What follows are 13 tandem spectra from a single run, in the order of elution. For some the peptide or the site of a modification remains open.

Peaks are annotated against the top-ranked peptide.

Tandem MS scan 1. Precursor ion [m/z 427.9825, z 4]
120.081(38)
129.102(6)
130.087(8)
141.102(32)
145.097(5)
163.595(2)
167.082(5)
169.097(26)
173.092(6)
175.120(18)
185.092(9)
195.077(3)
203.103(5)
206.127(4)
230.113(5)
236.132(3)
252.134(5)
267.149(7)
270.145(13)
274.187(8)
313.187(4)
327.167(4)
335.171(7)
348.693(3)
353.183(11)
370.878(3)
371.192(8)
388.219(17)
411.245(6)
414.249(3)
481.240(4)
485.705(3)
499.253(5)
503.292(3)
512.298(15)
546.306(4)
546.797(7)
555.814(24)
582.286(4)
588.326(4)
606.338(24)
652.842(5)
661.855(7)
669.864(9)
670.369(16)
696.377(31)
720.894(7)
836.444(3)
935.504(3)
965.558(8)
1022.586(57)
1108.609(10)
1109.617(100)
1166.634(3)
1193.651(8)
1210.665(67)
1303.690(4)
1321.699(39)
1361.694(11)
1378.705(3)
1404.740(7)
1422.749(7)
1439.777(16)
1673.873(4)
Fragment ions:
175.120 → y1 +R
274.187 → y2 +V
411.245 → y3 +H
206.127 → y3(2+)
512.298 → y4 +T
696.377 → y6 +PS
348.693 → y6(2+)
965.558 → y8 +LR
1022.586 → y9 +G
1109.617 → y10 +S
1210.665 → y11 +T
669.864 → y12(2+) +Q
1439.777 → y13 +T
169.097 → b2 +PA
270.145 → b3 +T
371.192 → b4 +T
499.253 → b5 +Q
546.306 → y10-H2O(2+)
1321.699 → y12-NH3
1422.749 → y13-NH3
252.134 → b3-H2O
353.183 → b4-H2O
481.240 → b5-H2O
582.286 → b6-H2O
546.797 → b11-H2O(2+)
141.102 → a2
145.097 → int AT-CO
167.082 → int PS-H2O
173.092 → int AT
185.092 → int PS
203.103 → int TT
230.113 → int TQ
414.249 → int SGLR
Rank 1: PATTQTSGLRPSTHVR
Confidence in the match: 99%
Formula: C71H121N25O24
Matched intensity: 68%
Protein's organism: Sordaria macrospora
Observed mass: 1707.901 Da
Order not fixed by the main ion series: P1-A2, L9-R10, P11-S12

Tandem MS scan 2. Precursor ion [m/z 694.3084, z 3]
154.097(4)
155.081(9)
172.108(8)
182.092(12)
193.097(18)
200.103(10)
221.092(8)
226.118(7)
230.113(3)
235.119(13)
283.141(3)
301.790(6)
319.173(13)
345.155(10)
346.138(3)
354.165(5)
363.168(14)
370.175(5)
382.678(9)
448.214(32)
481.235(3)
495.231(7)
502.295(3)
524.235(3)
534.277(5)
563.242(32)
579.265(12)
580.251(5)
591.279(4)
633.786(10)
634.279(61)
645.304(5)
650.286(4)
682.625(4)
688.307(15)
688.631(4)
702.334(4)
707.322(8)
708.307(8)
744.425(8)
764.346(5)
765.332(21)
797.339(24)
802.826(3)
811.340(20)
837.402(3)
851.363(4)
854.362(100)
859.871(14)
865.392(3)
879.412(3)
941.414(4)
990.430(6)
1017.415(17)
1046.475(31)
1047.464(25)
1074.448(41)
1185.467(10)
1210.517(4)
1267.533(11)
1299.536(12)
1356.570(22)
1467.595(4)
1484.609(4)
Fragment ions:
319.173 → y3 +SGR
448.214 → y4 +E
563.242 → y5 +D
634.279 → y6 +A
797.339 → y7 +Y
854.362 → y8 +G
1017.415 → y9 +Y
1074.448 → y10 +G
1299.536 → y12 +PQ
650.286 → y12(2+)
1356.570 → y13 +G
811.340 → y15(2+) +HQ
859.871 → y16(2+) +P
941.414 → y17(2+) +Y
200.103 → b2 +QA
363.168 → b3 +Y
879.412 → b8
1185.467 → y11-NH3
1467.595 → y14-NH3
802.826 → y15-NH3(2+)
851.363 → y16-NH3(2+)
182.092 → b2-H2O
345.155 → b3-H2O
346.138 → b3-NH3
579.265 → b5-H2O
580.251 → b5-NH3
707.322 → b6-H2O
708.307 → b6-NH3
354.165 → b6-H2O(2+)
764.346 → b7-H2O
765.332 → b7-NH3
382.678 → b7-H2O(2+)
990.430 → b9-NH3
495.231 → b9-H2O(2+)
1046.475 → b10-H2O
1047.464 → b10-NH3
524.235 → b10-NH3(2+)
1210.517 → b11-NH3
1267.533 → b12-NH3
633.786 → b12-H2O(2+)
172.108 → a2
688.307 → parent-H2O(3+)
688.631 → parent-NH3(3+)
155.081 → int GP
193.097 → int GY-CO
221.092 → int GY
226.118 → int PQ
235.119 → int PH
283.141 → int QGP
Rank 1: QAYPHQGPQGYGYADESGR
Confidence in the match: 99%
Formula: C90H125N27O31
Matched intensity: 92%
Protein's organism: Sordaria macrospora
Observed mass: 2079.903 Da
Order not fixed by the main ion series: Q1-A2, H5-Q6, S17-R19

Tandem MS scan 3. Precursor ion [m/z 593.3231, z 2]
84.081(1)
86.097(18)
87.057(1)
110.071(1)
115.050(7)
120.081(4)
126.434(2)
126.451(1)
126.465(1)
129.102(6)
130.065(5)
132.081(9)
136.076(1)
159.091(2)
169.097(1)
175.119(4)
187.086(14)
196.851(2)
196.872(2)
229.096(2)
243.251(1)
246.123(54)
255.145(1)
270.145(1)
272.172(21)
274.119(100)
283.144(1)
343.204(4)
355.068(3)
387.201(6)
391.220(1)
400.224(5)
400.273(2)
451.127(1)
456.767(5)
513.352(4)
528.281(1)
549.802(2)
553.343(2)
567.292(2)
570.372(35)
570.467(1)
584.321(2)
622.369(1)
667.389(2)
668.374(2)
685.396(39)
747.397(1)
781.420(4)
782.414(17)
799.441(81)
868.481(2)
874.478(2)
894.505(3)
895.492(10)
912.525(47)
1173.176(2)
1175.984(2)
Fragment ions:
175.119 → y1 +R
272.172 → y2 +P
513.352 → y4 +LK
570.372 → y5 +G
685.396 → y6 +N(deam)
343.204 → y6(2+)
799.441 → y7 +N
400.224 → y7(2+)
912.525 → y8 +I
456.767 → y8(2+)
549.802 → y9(2+) +W
274.119 → b2 +SW
387.201 → b3 +I
255.145 → y2-NH3
553.343 → y5-NH3
668.374 → y6-NH3
782.414 → y7-NH3
895.492 → y8-NH3
246.123 → a2
584.321 → parent-H2O(2+)
84.081 → imm(K-NH3)
86.097 → imm(L/I)
159.091 → imm(W)
Rank 1: SWINN(deam)GLKPR
Confidence in the match: 99%
Formula: C53H84N16O15
Matched intensity: 83%
Protein's organism: Sordaria macrospora
Observed mass: 1184.632 Da
Order not fixed by the main ion series: L7-K8

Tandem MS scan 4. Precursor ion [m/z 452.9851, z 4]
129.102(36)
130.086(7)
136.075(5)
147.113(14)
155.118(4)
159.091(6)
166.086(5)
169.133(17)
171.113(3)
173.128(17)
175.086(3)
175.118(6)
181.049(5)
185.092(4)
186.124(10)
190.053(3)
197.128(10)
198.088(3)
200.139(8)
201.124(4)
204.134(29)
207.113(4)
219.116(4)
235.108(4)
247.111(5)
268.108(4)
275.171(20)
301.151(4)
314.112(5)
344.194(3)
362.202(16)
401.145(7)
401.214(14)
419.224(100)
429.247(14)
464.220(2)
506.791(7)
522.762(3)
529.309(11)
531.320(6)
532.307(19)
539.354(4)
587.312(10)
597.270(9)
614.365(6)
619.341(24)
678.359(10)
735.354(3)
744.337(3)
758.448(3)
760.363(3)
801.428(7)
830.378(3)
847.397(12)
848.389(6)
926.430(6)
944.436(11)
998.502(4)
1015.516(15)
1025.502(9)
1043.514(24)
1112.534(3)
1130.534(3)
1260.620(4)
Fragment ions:
147.113 → y1 +K
204.134 → y2 +G
275.171 → y3 +A
362.202 → y4 +S
419.224 → y5 +G
532.307 → y6 +I
619.341 → y7 +S
186.124 → b2 +KG
301.151 → b3 +D
429.247 → b4 +K
760.363 → b6 +W(ox)E
847.397 → b7 +S
944.436 → b8 +P
1043.514 → b9 +V
129.102 → y1-H2O
130.086 → y1-NH3
344.194 → y4-H2O
401.214 → y5-H2O
926.430 → b8-H2O
1025.502 → b9-H2O
1015.516 → a9
169.133 → int PV-CO
171.113 → int IG
173.128 → int SI-CO
185.092 → int SP
197.128 → int PV
201.124 → int SI
207.113 → int FS-CO
235.108 → int FS
159.091 → imm(W)
Rank 1: KGDKW(ox)ESPVFSIGSAGK
Confidence in the match: 70%
Not ruled out: something unlisted (30%)
Observed mass: 1807.911 Da

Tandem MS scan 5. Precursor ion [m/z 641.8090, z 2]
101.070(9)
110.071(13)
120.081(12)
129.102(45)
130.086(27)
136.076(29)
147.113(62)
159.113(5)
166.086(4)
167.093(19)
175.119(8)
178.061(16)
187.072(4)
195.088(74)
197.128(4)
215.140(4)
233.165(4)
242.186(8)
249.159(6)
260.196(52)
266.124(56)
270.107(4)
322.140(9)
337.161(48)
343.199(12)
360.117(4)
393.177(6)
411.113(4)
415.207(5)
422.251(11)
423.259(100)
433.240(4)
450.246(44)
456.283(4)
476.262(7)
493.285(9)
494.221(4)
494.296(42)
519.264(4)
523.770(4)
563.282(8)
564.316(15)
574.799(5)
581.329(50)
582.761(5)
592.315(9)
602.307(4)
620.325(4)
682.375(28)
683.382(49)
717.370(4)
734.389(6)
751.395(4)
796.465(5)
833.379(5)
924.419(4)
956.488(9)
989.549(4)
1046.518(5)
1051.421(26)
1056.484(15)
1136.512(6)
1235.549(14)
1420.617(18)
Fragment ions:
147.113 → y1 +K
260.196 → y2 +L
423.259 → y3 +Y
494.296 → y4 +A
581.329 → y5 +S
682.375 → y6 +T
195.088 → b2 +GH
266.124 → b3 +A
337.161 → b4 +A
450.246 → b5 +L
1136.512 → b11
129.102 → y1-H2O
130.086 → y1-NH3
242.186 → y2-H2O
167.093 → a2
422.251 → a5
322.140 → int SAY
110.071 → imm(H)
136.076 → imm(Y)
Rank 1: GHAALC(triox)TSAYLK
Confidence in the match: 90%
Formula: C54H87N15O19S
Matched intensity: 66%
Protein's organism: Sordaria macrospora
Observed mass: 1281.603 Da
Order not fixed by the main ion series: G1-H2

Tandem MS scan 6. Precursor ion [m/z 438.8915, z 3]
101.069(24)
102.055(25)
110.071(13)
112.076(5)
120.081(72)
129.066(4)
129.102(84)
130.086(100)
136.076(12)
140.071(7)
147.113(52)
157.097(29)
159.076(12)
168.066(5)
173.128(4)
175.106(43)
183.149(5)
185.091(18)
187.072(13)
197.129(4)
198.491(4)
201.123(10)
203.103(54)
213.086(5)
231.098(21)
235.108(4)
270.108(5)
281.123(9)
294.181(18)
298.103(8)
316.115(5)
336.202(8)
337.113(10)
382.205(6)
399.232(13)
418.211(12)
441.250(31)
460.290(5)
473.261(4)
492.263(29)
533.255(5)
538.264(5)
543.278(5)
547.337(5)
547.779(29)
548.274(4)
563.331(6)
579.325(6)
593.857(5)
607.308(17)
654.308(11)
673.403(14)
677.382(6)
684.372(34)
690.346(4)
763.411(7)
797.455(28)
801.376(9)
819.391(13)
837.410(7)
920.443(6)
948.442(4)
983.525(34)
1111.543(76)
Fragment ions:
147.113 → y1 +K
294.181 → y2 +F
441.250 → y3 +F
684.372 → y5 +KD
797.455 → y6 +L
399.232 → y6(2+)
983.525 → y8 +GE
492.263 → y8(2+)
607.308 → y10(2+) +TE
203.103 → b2 +TT
129.102 → y1-H2O
130.086 → y1-NH3
538.264 → y4-H2O
547.779 → y9-H2O(2+)
548.274 → y9-NH3(2+)
185.091 → b2-H2O
175.106 → a2
159.076 → int EG-CO
187.072 → int EG
213.086 → int TE-H2O
231.098 → int TE
298.103 → int EGE-H2O
316.115 → int EGE
102.055 → imm(E)
120.081 → imm(F)
Rank 1: TTEGELKDFFK
Confidence in the match: 99%
Formula: C60H91N13O20
Matched intensity: 66%
Protein's organism: Sordaria macrospora
Observed mass: 1313.653 Da
Order not fixed by the main ion series: G4-E5, K7-D8

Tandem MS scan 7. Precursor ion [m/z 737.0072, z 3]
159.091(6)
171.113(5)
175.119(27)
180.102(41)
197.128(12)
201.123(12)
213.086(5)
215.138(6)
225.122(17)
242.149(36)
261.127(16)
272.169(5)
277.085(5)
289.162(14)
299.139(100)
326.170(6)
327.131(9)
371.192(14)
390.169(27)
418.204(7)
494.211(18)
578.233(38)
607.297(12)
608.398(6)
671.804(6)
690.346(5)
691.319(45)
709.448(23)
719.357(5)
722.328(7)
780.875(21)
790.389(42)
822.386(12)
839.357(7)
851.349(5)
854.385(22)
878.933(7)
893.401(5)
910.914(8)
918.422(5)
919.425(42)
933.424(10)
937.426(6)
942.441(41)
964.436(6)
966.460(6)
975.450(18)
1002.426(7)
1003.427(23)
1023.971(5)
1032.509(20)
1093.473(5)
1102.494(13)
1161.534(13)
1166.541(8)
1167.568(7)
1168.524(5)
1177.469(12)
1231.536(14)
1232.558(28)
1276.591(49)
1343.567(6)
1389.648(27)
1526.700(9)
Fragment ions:
175.119 → y1 +R
289.162 → y2 +N
418.204 → y3 +Q(deam)
578.233 → y4 +C(cam)
691.319 → y5 +L
790.389 → y6 +V
919.425 → y7 +E
1032.509 → y8 +I
1161.534 → y9 +E
1276.591 → y10 +D
1389.648 → y11 +I
1526.700 → y12 +H
327.131 → b2 +YY
933.424 → b8
1177.469 → b10 +DE
299.139 → a2
Rank 1: YYGGNQHIDEIEVLC(cam)Q(deam)NR
Confidence in the match: 80%
Not ruled out: YYGGNQHIDEIEVLC(cam)QN(deam)R (20%)
Same sequence; the site is what is uncertain.
Protein's organism: Sordaria macrospora
Observed mass: 2208.000 Da

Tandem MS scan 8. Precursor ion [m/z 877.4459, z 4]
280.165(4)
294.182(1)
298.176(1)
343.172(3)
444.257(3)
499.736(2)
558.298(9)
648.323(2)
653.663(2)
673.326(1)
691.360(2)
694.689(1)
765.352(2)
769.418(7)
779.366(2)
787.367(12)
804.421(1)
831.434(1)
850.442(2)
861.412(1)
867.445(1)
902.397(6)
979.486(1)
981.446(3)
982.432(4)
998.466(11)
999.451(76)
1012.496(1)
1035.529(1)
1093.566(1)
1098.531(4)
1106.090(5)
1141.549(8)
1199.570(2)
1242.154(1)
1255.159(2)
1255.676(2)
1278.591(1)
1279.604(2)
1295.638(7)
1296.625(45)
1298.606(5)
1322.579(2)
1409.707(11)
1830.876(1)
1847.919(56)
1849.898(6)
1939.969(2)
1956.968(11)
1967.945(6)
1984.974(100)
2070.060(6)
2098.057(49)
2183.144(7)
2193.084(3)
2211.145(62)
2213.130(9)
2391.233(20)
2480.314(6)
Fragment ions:
444.257 → y4
558.298 → y5 +N
673.326 → y6 +D
787.367 → y7 +N
902.397 → y8 +N(deam)
999.451 → y9 +P
1098.531 → y10 +V
1199.570 → y11 +T
1296.625 → y12 +P
1409.707 → y13 +L
343.172 → b3 +RAD
769.418 → b7
1012.496 → b9 +EN
1141.549 → b10 +E
867.445 → b15(2+)
1847.919 → b16 +N
1984.974 → b17 +H
2098.057 → b18 +I
2211.145 → b19 +L
1106.090 → b19(2+)
981.446 → y9-H2O
982.432 → y9-NH3
1278.591 → y12-H2O
1279.604 → y12-NH3
1830.876 → b16-NH3
1967.945 → b17-NH3
2391.233 → b21-H2O
2070.060 → a18
2183.144 → a19
280.165 → int PTV-H2O
298.176 → int PTV
Rank 1: RADVLVDENEPPRELNHILPTVPN(deam)NDNPATR
Confidence in the match: 98%
Formula: C149H240N46O52
Matched intensity: 85%
Protein's organism: Sordaria macrospora
Observed mass: 3505.754 Da
Order not fixed by the main ion series: R1-D3, V4-D7, E8-N9, P11-L15, P28-R31

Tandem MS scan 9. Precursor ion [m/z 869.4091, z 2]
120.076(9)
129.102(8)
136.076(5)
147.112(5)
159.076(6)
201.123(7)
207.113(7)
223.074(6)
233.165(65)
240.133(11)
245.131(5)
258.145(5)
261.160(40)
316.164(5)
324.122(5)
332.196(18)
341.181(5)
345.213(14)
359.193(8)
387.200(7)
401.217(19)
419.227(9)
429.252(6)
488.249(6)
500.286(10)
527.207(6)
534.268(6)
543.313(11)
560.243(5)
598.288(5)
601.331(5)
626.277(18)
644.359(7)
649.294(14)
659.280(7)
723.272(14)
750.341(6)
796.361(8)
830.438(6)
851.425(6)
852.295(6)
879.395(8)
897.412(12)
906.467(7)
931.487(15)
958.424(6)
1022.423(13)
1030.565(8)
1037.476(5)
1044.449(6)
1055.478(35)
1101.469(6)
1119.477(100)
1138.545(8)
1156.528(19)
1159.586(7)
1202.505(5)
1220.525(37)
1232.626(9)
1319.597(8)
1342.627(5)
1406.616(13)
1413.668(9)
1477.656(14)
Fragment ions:
223.074 → y2 +M(ox)G
324.122 → y3 +T
723.272 → y6 +HDF
1022.423 → y9 +GIE
1119.477 → y10 +P
560.243 → y10(2+)
1220.525 → y11 +T
1319.597 → y12 +V
1406.616 → y13 +S
1477.656 → y14 +A
261.160 → b2 +FI
332.196 → b3 +A
419.227 → b4 +S
159.076 → y2-CH4SO
659.280 → y6-CH4SO
958.424 → y9-CH4SO
1055.478 → y10-CH4SO
1101.469 → y10-H2O
1156.528 → y11-CH4SO
1202.505 → y11-H2O
1342.627 → y13-CH4SO
1413.668 → y14-CH4SO
401.217 → b4-H2O
500.286 → b5-H2O
601.331 → b6-H2O
233.165 → a2
201.123 → int VT
240.133 → int ASV-H2O
258.145 → int ASV
359.193 → int ASVT
534.268 → int PGIEH
649.294 → int PGIEHD
Rank 1: FIASVTPGIEHDFTM(ox)G
Confidence in the match: 99%
Formula: C78H116N18O25S
Matched intensity: 68%
Protein's organism: Sordaria macrospora
Observed mass: 1736.804 Da
Order not fixed by the main ion series: F1-I2, G8-E10, H11-F13, M15-G16

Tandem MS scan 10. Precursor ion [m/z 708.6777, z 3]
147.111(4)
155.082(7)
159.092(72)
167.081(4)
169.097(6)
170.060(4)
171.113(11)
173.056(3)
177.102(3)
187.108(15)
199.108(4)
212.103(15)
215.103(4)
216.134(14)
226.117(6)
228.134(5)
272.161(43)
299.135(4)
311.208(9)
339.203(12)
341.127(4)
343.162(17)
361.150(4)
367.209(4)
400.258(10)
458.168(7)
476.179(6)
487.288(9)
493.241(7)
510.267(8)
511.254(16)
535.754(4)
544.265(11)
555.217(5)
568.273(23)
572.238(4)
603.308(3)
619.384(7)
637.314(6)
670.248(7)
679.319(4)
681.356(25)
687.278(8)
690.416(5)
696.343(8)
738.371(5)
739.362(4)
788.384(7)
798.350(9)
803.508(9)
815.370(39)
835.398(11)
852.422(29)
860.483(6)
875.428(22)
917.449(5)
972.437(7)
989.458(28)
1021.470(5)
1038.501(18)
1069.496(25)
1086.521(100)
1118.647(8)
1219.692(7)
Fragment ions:
272.161 → y3 +PGV
400.258 → y4 +K
487.288 → y5 +S
875.428 → y9
1086.521 → y11 +PN
171.113 → b2 +IG
228.134 → b3 +G
343.162 → b4 +D
511.254 → b6 +PA
568.273 → b7 +G
681.356 → b8 +L
738.371 → b9 +G
852.422 → b10 +N
1038.501 → b11 +W
972.437 → y10-NH3
1069.496 → y11-NH3
493.241 → b6-H2O
835.398 → b10-NH3
1021.470 → b11-NH3
155.082 → int PG
169.097 → int PA
173.056 → int GD
212.103 → int PN
216.134 → int SK
226.117 → int PAG
299.135 → int PNS
339.203 → int PAGL
510.267 → int PAGLGN
159.092 → imm(W)
Rank 1: IGGDPAGLGNWPNSD(-h2o)GFSKPGV
Confidence in the match: 85%
Not ruled out: something unlisted (15%)
Formula: C95H138N26O30
Matched intensity: 67%
Protein's organism: Sordaria macrospora
Observed mass: 2123.011 Da
Order not fixed by the main ion series: I1-G2, P5-A6, P12-N13, S14-F17, P20-V22

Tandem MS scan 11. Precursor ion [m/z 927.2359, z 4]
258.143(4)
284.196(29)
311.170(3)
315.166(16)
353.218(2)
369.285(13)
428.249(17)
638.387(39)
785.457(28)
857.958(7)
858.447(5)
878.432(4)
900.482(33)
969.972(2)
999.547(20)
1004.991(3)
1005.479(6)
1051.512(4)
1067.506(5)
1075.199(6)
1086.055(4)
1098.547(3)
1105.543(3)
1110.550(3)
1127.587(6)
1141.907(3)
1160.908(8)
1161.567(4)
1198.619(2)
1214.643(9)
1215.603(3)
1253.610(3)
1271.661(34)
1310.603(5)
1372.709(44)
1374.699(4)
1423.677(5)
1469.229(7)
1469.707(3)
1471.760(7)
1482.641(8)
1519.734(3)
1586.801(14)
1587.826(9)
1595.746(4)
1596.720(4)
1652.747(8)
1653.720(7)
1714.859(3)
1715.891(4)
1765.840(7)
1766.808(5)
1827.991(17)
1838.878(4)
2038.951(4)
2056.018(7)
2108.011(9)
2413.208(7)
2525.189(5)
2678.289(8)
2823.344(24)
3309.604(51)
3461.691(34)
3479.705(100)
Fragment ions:
315.166 → y3 +AD(-h2o)K
428.249 → y4 +I
638.387 → y6 +PI
785.457 → y7 +F
900.482 → y8 +D
999.547 → y9 +V
1127.587 → y10 +Q
1214.643 → y11 +S
1271.661 → y12 +G
1372.709 → y13 +T
1471.760 → y14 +V
1586.801 → y15 +D
857.958 → y16(2+) +K
1827.991 → y17 +I
2413.208 → y22
2823.344 → y26
3309.604 → y31
3479.705 → y33 +GL
284.196 → b3 +LIG
1198.619 → y22-NH3(2+)
1374.699 → y25-H2O(2+)
3461.691 → y33-H2O
1519.734 → b15-NH3
258.143 → int GLS
Rank 1: LIGLSANTLGSHEGWINDIKDVTGSQVDFPIIAD(-h2o)K
Confidence in the match: 85%
Not ruled out: something unlisted (15%)
Formula: C166H261N43O53
Matched intensity: 73%
Protein's organism: Sordaria macrospora
Observed mass: 3704.914 Da
Order not fixed by the main ion series: S5-L9, G10-E13, G14-D18, P30-I31, A33-K35

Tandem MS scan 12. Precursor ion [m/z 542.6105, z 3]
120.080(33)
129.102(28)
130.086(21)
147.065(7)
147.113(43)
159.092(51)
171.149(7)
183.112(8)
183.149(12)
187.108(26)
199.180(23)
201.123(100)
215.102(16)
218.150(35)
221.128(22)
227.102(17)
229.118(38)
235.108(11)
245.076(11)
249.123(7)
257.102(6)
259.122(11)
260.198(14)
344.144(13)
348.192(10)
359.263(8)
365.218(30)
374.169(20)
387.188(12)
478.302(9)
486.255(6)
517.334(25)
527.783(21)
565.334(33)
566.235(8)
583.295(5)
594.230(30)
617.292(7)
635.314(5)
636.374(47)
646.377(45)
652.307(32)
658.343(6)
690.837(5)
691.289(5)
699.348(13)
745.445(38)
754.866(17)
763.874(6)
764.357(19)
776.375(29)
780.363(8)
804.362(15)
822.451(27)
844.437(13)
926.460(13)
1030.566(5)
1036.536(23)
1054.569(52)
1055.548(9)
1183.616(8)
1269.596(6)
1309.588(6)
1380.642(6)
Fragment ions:
147.113 → y1 +K
218.150 → y2 +A
365.218 → y3 +F
183.112 → y3(2+)
478.302 → y4 +L
565.334 → y5 +S
636.374 → y6 +A
822.451 → y7 +W
1183.616 → y10 +E(na)PI
699.348 → y12(2+) +DV
763.874 → y13(2+) +E
229.118 → b2 +VE
344.144 → b3 +D
594.230 → b5 +VE(na)
691.289 → b6 +P
129.102 → y1-H2O
130.086 → y1-NH3
348.192 → y3-NH3
583.295 → y10-H2O(2+)
690.837 → y12-NH3(2+)
754.866 → y13-H2O(2+)
201.123 → a2
187.108 → int DV-CO
215.102 → int DV
245.076 → int ED
120.080 → imm(F)
159.092 → imm(W)
Rank 1: VEDVEPIWASLFAK with a sodium ion in place of a proton (+21.982 Da); the site is not settled
Confidence in the match: 90%
Protein's organism: Sordaria macrospora
Observed mass: 1624.810 Da

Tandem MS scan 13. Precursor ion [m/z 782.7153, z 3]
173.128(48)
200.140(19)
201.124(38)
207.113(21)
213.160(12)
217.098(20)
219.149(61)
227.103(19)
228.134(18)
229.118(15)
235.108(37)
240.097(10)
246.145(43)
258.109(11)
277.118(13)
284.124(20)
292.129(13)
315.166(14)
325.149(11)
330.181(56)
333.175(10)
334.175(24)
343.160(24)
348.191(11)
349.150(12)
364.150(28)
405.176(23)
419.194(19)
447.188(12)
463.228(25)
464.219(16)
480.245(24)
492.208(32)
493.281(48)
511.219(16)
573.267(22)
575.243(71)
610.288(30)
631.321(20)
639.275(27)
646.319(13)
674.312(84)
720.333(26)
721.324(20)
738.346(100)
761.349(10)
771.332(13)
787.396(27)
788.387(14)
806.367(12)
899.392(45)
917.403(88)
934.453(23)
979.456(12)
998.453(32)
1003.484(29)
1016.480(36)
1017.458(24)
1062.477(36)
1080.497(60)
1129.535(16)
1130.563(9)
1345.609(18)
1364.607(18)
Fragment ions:
246.145 → y2 +IN
333.175 → y3 +S
480.245 → y4 +F
334.175 → b3 +VFS
610.288 → b5 +FE
738.346 → b6 +Q
979.456 → b9 +PSG
1080.497 → b10 +T
228.134 → y2-H2O
229.118 → y2-NH3
315.166 → y3-H2O
720.333 → b6-H2O
721.324 → b6-NH3
1062.477 → b10-H2O
1345.609 → b13-H2O
219.149 → a2
284.124 → int PEG
330.181 → int LFS-H2O
343.160 → int PSGT
348.191 → int LFS
349.150 → int GYQ
364.150 → int SFE
405.176 → int FEQ
447.188 → int PEGY
492.208 → int SFEQ
511.219 → int FSFE
575.243 → int PEGYQ
674.312 → int PEGYQV
Rank 1: VFSFEQPSGTPEGYQVLFSIN
Confidence in the match: 90%
Formula: C109H156N24O34
Matched intensity: 51%
Protein's organism: Sordaria macrospora
Observed mass: 2345.124 Da
Order not fixed by the main ion series: V1-S3, F4-E5, P7-G9, P11-L17, I20-N21

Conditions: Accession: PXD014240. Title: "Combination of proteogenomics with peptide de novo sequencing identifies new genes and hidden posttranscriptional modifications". Source organism: Sordaria macrospora. Sample conditions: strain: R19027 (wild type); genotype: wild type; genome: PRJNA391581; material: mycelium; time: 7 days; medium: BMM liquid medium; method: trypsin digestion, pH 8. Proteolytic enzyme: trypsin.